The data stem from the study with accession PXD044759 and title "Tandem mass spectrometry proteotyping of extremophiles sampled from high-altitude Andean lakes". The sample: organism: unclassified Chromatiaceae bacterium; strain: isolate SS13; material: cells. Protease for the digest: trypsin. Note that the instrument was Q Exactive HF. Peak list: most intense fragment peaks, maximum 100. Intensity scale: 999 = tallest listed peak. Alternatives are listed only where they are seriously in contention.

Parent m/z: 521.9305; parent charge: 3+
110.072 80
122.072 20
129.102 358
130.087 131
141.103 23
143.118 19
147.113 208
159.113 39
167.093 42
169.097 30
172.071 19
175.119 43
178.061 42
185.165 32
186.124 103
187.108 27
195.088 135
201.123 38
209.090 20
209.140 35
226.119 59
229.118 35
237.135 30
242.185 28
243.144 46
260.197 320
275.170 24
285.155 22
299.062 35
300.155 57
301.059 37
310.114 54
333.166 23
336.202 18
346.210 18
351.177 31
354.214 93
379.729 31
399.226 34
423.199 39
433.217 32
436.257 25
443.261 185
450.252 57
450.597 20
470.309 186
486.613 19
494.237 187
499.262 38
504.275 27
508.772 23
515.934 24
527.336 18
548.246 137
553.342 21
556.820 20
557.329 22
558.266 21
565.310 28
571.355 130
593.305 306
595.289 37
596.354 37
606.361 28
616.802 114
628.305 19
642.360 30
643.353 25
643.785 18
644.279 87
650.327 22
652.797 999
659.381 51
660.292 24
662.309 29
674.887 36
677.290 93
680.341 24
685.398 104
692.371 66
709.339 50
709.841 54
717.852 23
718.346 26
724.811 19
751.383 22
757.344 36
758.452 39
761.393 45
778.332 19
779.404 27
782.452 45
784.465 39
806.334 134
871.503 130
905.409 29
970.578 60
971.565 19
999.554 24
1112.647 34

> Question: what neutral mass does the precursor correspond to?
The expression (m/z − 1.00728) × 3 evaluates to 1562.770 Da.

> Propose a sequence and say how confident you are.
RFEDEEVQRDIK
Chance of being right: 99%

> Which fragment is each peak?
652.797 [b10^2+] | 129.102 [y1-18] | 260.197 [y2] | 147.113 [y1] | 548.246 [b4] | 806.334 [b6] | 130.087 [y1-17] | 677.290 [b5] | 644.279 [b10-17^2+] | 709.841 [b11^2+ 13C] | 659.381 [y5] | 709.339 [b11^2+] | 758.452 [y6] | 499.262 [internal VQRD] | 595.289 [b9^2+] | 433.217 [b3] | 379.729 [y6^2+] | 642.360 [y5-17] | 242.185 [y2-18] | 508.772 [y8^2+] | 778.332 [a6] | 643.785 [b10-18^2+]